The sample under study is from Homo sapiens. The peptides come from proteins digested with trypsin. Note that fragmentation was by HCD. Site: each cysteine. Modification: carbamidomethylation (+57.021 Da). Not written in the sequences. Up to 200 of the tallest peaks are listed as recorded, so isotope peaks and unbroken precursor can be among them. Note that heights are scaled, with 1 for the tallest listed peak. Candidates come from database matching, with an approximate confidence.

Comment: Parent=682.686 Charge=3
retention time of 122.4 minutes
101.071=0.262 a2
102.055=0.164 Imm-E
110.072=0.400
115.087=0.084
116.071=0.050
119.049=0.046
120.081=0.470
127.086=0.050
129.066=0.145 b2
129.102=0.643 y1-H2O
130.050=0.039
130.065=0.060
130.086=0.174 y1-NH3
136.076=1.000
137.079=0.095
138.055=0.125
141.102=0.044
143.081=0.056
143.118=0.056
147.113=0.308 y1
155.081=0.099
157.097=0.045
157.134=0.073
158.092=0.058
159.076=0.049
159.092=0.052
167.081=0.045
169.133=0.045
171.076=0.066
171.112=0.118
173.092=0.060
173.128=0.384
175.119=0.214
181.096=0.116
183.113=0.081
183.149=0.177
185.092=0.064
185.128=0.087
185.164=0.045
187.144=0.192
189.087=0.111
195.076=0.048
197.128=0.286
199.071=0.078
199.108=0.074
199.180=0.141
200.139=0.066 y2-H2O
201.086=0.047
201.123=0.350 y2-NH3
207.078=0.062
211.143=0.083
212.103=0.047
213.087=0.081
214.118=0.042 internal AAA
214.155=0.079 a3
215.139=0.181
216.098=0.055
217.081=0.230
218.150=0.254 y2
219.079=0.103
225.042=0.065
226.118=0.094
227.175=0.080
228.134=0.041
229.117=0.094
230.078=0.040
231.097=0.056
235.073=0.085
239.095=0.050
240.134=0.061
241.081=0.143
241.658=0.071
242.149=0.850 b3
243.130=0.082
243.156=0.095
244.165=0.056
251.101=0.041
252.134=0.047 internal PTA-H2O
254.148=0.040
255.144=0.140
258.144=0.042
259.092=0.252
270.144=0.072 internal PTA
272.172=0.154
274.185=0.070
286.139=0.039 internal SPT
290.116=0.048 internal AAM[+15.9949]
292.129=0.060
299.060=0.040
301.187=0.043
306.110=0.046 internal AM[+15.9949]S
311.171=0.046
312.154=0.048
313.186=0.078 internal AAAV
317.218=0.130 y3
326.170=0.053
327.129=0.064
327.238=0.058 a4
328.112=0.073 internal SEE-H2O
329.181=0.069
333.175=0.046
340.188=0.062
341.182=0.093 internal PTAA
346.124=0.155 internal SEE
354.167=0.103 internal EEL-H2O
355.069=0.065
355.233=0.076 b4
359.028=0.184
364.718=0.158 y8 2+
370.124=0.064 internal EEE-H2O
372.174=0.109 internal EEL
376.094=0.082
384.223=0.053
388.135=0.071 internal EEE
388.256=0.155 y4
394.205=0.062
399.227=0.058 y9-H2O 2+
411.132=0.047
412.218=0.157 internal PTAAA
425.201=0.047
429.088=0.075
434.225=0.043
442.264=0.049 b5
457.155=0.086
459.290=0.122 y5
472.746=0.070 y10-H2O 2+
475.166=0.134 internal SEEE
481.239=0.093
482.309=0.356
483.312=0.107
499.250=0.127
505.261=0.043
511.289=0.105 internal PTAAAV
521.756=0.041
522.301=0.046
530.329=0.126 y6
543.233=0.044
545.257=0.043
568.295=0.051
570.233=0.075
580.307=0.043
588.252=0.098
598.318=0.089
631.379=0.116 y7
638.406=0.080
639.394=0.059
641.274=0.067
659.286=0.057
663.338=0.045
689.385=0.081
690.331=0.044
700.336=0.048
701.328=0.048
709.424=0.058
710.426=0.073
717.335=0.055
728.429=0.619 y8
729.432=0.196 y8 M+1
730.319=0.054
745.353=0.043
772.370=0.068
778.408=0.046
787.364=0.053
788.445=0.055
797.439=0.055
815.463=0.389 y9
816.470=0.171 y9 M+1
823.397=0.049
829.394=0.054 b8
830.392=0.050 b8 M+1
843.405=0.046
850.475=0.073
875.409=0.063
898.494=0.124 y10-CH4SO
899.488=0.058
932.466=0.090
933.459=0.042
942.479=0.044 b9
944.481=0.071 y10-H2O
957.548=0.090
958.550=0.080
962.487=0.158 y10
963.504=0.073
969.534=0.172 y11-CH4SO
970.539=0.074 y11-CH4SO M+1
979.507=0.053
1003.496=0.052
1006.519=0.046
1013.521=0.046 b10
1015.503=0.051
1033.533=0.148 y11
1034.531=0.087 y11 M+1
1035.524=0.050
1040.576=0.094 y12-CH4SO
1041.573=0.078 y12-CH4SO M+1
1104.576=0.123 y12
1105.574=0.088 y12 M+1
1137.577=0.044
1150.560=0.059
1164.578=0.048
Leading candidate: GAILSEEELAAM[+15.9949]SPTAAAVAK - 0.99
Monoisotopic mass: 2045.0351 Da
Taxon: Homo sapiens
Measured neutral mass: 2045.036 Da
Order not shown by the fragments: G1-A2